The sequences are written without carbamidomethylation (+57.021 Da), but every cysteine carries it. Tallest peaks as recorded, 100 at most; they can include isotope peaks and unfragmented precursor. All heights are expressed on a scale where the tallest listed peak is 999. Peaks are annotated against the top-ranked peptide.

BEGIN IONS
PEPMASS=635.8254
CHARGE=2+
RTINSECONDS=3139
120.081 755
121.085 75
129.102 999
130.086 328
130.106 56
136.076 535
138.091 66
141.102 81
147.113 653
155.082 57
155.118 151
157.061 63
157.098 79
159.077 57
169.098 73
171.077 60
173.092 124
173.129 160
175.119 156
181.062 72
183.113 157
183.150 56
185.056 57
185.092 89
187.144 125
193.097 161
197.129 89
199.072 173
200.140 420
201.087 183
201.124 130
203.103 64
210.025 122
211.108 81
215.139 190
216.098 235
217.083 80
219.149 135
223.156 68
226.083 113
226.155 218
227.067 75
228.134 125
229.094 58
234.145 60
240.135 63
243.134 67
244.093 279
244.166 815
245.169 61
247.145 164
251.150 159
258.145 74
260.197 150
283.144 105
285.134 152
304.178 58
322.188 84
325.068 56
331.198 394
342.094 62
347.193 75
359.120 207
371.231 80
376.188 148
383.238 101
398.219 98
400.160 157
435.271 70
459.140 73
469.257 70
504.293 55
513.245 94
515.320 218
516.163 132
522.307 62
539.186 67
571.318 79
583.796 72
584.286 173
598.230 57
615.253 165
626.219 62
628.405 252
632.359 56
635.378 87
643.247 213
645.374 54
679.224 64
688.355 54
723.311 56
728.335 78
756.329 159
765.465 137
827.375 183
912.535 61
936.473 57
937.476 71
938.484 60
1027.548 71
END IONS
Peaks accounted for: y(1) at 147.113, y(2) at 244.166, y(3) at 331.198, y(5) at 515.320, y(6) at 628.405, y(7) at 765.465, y(7)++ at 383.238, y(8) at 912.535, y(9) at 1027.548, b(2) at 244.093, b(3) at 359.120, b(5) at 643.247, b(6) at 756.329, b(7) at 827.375, y(1)-H2O at 129.102, y(1)-NH3 at 130.086, y(2)-H2O at 226.155, b(2)-H2O at 226.083, b(2)-NH3 at 227.067, b(3)-NH3 at 342.094, b(5)-NH3 at 626.219, a(2) at 216.098, a(5) at 615.253, a(6) at 728.335, internal HLA at 322.188, internal FHL at 398.219, internal DFH at 400.160, internal HLAI at 435.271, internal FHLA at 469.257, internal DFHL at 513.245, F immonium at 120.081, F immonium 13C at 121.085, y(1)-H2O 13C at 130.106, y(2) 13C at 245.169
Peptide: NEDFHLAISPK (secure)
Share of listed intensity explained: 52%; Cleavages seen: 9 of 10; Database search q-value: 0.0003; Taxon: Treponema denticola; Precursor neutral mass: 1269.636 Da

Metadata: The sample analysed here came from Treponema denticola ATCC 35405. The sample: strain: ATCC 35405. Digestion was done with trypsin. Run on Q Exactive, fragmented with HCD.